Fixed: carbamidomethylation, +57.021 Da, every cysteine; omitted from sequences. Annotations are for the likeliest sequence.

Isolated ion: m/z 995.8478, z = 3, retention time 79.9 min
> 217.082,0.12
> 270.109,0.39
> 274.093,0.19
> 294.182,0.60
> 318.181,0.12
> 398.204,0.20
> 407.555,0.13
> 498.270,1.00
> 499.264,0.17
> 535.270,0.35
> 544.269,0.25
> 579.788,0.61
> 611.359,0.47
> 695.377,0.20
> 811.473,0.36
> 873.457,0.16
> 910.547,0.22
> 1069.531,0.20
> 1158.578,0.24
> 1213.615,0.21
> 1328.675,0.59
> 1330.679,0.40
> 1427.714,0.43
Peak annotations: int DT at 217.082; y2 at 294.182; int IGF at 318.181; b5 at 398.204; y4 at 498.270; y5 at 611.359; b8-H2O at 695.377; y7 at 811.473; y8 at 910.547; b12-H2O at 1069.531; b13 at 1158.578; y12 at 1328.675; y13 at 1427.714
Best hit: TGPAATTLSDTAAAESLVDSSEVTVIGFFK
Assignment confidence: highly likely
PTMs: none | Molecular formula: C131H209N31O48 | Monoisotopic mass: 2984.4866 Da | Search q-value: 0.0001 | Protein: Protein disulfide-isomerase (P4hb, P09103) | Species: Mus musculus | Measured neutral mass: 2984.522 Da

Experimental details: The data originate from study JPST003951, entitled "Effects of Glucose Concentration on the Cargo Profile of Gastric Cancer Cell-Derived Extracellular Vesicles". Organism(s): Mus musculus. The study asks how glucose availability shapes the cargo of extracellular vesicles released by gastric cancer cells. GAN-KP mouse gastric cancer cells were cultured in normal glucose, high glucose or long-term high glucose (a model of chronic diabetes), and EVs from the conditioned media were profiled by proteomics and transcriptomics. The sample: strain: GAN-KP gastric cancer cells; material: extracellular vesicles from conditioned medium. Proteolysis was carried out with trypsin. Spectra from Q Exactive.